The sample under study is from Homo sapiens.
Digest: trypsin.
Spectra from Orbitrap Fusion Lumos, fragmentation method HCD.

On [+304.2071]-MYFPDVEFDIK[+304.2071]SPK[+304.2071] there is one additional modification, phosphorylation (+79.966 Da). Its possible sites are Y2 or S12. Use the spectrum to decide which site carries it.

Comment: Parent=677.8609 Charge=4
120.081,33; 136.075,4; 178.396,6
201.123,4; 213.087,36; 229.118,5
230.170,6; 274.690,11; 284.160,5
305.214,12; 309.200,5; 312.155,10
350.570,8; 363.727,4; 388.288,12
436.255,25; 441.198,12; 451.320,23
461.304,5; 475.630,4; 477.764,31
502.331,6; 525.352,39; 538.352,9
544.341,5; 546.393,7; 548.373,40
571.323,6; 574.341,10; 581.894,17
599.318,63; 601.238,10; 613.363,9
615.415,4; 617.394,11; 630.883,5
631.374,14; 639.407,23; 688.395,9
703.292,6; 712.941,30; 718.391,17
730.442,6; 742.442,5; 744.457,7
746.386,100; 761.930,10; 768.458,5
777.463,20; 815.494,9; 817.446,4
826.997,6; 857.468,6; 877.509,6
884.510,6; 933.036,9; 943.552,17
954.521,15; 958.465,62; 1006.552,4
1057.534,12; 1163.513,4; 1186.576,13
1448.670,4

b2 at 599.318, b3 at 746.386 and b5 at 958.465 can be matched with the modification on S12, but not with it on Y2. The modification is on S12: [+304.2071]-MYFPDVEFDIK[+304.2071]S[+79.9663]PK[+304.2071].

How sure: secure, 99%
Fragment ions:
imm(F) 120.08
imm(Y) 136.08
int. VE-CO 201.12
int. PD 213.09
int. VE 229.12
y2 2+ 274.69
whole tag 305.21
y3-H3PO4 2+ 309.20
int. PDV 312.16
b1 436.26
int. PDVE 441.20
y1 451.32
y4-H3PO4 2+ 525.35
int. IK[+304.2071] 546.39
y2 548.37
a2 571.32
y4 2+ 574.34
y5-H3PO4 2+ 581.89
b2 599.32
y3-H3PO4 617.39
y5 2+ 630.88
y6-H3PO4 2+ 639.41
y6 2+ 688.40
int. PDVEFD 703.29
y7-H3PO4 2+ 712.94
a3 718.39
b3 746.39
y7 2+ 761.93
y8-H3PO4 2+ 777.46
y8-H2O 2+ 817.45
y9-H3PO4 2+ 827.00
y10-H3PO4 2+ 884.51
y11-H3PO4 2+ 933.04
b5 958.47
b6 1057.53
b7 1186.58
b9 1448.67